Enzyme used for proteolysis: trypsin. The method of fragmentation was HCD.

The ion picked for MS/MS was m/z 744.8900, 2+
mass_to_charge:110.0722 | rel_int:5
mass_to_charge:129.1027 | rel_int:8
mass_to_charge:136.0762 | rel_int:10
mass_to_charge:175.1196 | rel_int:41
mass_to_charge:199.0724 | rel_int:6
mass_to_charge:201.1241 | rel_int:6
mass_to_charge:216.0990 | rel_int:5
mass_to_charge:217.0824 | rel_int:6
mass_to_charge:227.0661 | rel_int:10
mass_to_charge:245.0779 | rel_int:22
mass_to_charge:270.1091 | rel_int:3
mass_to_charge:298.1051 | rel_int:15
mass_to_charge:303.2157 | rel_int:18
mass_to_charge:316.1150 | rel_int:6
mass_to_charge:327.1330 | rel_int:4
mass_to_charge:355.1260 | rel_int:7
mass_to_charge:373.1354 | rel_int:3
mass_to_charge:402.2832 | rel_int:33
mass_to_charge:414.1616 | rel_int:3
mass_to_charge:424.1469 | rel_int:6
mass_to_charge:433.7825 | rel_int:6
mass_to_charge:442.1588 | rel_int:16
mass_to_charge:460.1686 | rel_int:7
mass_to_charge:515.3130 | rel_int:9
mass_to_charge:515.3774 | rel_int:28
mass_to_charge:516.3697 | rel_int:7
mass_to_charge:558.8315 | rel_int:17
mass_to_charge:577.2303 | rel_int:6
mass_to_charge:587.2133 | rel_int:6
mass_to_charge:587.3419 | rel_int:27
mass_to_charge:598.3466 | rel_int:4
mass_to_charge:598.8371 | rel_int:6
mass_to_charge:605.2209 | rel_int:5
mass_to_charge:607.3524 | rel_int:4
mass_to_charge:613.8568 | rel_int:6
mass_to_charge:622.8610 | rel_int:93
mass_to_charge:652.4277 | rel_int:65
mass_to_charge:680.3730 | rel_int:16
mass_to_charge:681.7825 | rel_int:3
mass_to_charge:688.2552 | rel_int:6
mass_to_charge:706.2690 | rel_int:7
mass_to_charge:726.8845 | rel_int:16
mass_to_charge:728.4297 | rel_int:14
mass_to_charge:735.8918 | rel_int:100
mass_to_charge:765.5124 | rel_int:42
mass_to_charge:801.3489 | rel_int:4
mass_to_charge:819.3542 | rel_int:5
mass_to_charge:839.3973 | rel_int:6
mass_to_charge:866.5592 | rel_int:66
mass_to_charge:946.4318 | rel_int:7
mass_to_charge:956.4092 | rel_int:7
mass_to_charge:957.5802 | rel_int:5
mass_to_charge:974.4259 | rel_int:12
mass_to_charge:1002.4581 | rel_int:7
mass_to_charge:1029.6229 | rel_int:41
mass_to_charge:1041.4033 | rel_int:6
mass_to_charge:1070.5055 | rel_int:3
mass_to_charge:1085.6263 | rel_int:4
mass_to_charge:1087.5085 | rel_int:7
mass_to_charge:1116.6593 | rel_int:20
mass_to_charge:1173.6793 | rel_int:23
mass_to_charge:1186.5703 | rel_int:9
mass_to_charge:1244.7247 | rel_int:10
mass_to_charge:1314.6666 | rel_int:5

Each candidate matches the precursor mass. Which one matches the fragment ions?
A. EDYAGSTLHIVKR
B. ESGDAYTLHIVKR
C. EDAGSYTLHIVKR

Final answer: C, EDAGSYTLHIVKR.

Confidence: very likely
Annotated peaks: H immonium = 110.0722, Y immonium = 136.0762, y1 = 175.1196, internal AGS = 216.0990, a2 = 217.0824, b2-18 = 227.0661, b2 = 245.0779, b3-18 = 298.1051, y2 = 303.2157, b3 = 316.1150, b4-18 = 355.1260, b4 = 373.1354, y3 = 402.2832, y7(2+) = 433.7825, b5-18 = 442.1588, b5 = 460.1686, y8(2+) = 515.3130, y9(2+) = 558.8315, y10(2+) = 587.3419, b6-18 = 605.2209, y11-18(2+) = 613.8568, y11(2+) = 622.8610, y5 = 652.4277, y12(2+) = 680.3730, b7-18 = 706.2690, p-18(2+) = 735.8918, y6 = 765.5124, b8-18 = 819.3542, y7 = 866.5592, a9 = 946.4318, b9-18 = 956.4092, b9 = 974.4259, y8 = 1029.6229, b10 = 1087.5085, y9 = 1116.6593, y10 = 1173.6793, b11 = 1186.5703, y11 = 1244.7247, b12 = 1314.6666